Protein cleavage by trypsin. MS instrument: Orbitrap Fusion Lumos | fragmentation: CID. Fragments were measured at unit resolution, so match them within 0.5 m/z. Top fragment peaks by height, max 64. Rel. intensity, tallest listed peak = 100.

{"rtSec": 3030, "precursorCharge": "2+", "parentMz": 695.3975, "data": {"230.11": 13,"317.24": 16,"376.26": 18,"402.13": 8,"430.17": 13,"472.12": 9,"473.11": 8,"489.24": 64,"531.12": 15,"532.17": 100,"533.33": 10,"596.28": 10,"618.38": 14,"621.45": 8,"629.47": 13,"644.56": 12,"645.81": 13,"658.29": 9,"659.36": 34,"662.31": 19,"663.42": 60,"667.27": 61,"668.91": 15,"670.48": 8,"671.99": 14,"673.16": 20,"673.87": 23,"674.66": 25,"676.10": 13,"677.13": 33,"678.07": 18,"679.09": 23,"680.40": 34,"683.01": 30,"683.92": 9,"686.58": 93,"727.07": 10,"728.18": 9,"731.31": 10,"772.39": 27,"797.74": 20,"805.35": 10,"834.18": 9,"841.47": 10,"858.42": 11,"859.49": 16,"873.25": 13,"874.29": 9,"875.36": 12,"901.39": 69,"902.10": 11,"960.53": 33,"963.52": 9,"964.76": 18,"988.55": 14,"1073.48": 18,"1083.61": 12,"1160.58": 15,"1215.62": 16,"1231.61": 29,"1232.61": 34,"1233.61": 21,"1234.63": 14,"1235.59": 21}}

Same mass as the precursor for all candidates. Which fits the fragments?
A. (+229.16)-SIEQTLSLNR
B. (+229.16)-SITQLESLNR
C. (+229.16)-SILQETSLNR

B, namely (+229.16)-SITQLESLNR. Match counts for b and y ions: 9 for A, 15 for B and 9 for C.

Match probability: 99%
Labelled peaks:
- 317.24: b1
- 402.13: y3
- 430.17: b2 or y7^2+
- 489.24: y4
- 618.38: y5
- 659.36: b4
- 686.58: precursor-H2O^2+
- 731.31: y6
- 772.39: b5
- 859.49: y7
- 901.39: b6
- 960.53: y8
- 988.55: b7
- 1073.48: y9
- 1083.61: b8-H2O
- 1215.62: b9